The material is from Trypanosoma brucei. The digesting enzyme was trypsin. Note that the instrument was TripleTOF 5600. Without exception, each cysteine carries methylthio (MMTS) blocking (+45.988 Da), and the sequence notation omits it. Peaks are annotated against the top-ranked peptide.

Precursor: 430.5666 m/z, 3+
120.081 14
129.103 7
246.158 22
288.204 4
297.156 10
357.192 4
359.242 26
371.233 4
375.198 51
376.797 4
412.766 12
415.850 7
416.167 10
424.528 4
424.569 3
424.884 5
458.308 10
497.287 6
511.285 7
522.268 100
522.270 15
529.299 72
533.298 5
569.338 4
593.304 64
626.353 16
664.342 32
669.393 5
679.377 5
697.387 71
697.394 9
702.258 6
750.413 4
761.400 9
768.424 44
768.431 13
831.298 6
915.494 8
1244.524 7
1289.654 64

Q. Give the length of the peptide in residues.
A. Its length is 12 residues.

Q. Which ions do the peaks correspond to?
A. y2 +AR 246.158 | y3 +E 375.198 | y4 +F 522.268 | y5 +A 593.304 | y5^2 297.156 | y6 +A 664.342 | y7 +P 761.400 | b3 +KIE 371.233 | b5 +TG 529.299 | b6 +P 626.353 | b7 +A 697.387 | b8 +A 768.424 | b9 +F 915.494 | y3-H2O 357.192 | b5-H2O 511.285 | b7-H2O 679.377 | b8-H2O 750.413 | a7 669.393 | parent-H2O^3 424.569 | immonium F 120.081

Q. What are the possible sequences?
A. {"KIETGPAAFEAR": 0.99}

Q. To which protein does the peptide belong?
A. PBP1-interacting protein XAC1 (XAC1, Q57Y88), residues 87 to 98.

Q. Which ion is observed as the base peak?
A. The annotation at m/z 522.268 is y4, which stands for the last 4 residues (FEAR), charge 1+.

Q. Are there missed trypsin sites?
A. 1, on the C-terminal side of K1.